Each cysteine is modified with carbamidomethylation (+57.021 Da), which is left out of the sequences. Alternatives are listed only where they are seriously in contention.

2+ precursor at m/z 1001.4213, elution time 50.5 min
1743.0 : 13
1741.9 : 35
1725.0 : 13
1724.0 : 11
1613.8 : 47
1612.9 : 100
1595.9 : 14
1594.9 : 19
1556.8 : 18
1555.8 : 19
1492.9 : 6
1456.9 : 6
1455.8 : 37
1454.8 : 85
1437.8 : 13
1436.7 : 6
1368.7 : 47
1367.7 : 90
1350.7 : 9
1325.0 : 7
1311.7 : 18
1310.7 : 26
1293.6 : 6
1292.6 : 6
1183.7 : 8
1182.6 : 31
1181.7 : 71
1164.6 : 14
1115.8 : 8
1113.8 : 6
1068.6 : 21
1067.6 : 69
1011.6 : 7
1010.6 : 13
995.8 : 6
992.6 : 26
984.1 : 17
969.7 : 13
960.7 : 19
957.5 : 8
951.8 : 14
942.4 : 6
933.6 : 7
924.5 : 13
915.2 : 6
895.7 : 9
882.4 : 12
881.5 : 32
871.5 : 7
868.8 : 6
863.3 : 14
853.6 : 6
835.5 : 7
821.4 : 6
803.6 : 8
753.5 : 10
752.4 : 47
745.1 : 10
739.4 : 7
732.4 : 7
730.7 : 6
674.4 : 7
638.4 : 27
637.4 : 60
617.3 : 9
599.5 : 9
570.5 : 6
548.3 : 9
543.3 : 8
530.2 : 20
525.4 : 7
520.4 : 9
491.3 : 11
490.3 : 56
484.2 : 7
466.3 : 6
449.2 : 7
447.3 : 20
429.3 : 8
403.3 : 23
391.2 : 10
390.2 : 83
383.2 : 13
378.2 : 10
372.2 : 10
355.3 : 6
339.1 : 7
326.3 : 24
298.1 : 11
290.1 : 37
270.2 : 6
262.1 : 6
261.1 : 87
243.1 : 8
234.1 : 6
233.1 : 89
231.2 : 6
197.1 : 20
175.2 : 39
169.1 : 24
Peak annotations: 175.2: y(1)+; 290.1: y(2)+; 403.3: y(3)+; 490.3: y(4)+; 637.4: y(5)+; 752.4: y(6)+; 881.5: y(7)+; 1010.6: y(8)+; 1067.6: y(9)+; 1181.7: y(10)+; 1310.7: y(11)+; 1367.7: y(12)+; 1454.8: y(13)+; 1555.8: y(14)+; 1612.9: y(15)+; 1741.9: y(16)+; 871.5: y(16)++; 261.1: b(2)+; 390.2: b(3)+; 447.3: b(4)+; 548.3: b(5)+; 821.4: b(8)+; 525.4: y(9)-H2O++; 1164.6: y(10)-NH3+; 1292.6: y(11)-H2O+; 1350.7: y(12)-NH3+; 1436.7: y(13)-H2O+; 243.1: b(2)-H2O+; 372.2: b(3)-H2O+; 429.3: b(4)-H2O+; 530.2: b(5)-H2O+; 617.3: b(6)-H2O+; 674.4: b(7)-H2O+; 803.6: b(8)-H2O+; 233.1: a(2)+; 520.4: a(5)+; 391.2: b(3)+ isotope; 491.3: y(4)+ isotope; 638.4: y(5)+ isotope; 753.5: y(6)+ isotope; 882.4: y(7)+ isotope; 1011.6: y(8)+ isotope; 1068.6: y(9)+ isotope; 1182.6: y(10)+ isotope; 1311.7: y(11)+ isotope; 1368.7: y(12)+ isotope; 1455.8: y(13)+ isotope; 1556.8: y(14)+ isotope; 1613.8: y(15)+ isotope; 1743.0: y(16)+ isotope
Proposed sequence: M[+15.9949]LEGTSGENGEEDFSIDR
ID confidence: confident
Calculated mass: 2000.8269 Da | Precursor mass error: +0.6 ppm | Explained intensity: 75% | Backbone bonds with an ion: 16 of 17 | Protein: protein-serine/threonine phosphatase (PP2CHN, S8F9U5) | Location: 442-459 | Precursor neutral mass: 2000.828 Da

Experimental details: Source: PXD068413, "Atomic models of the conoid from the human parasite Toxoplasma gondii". Sample origin: Toxoplasma gondii. The digest was prepared with trypsin. Data were collected on Orbitrap Eclipse. Fragment m/z values are accurate only to about 0.5.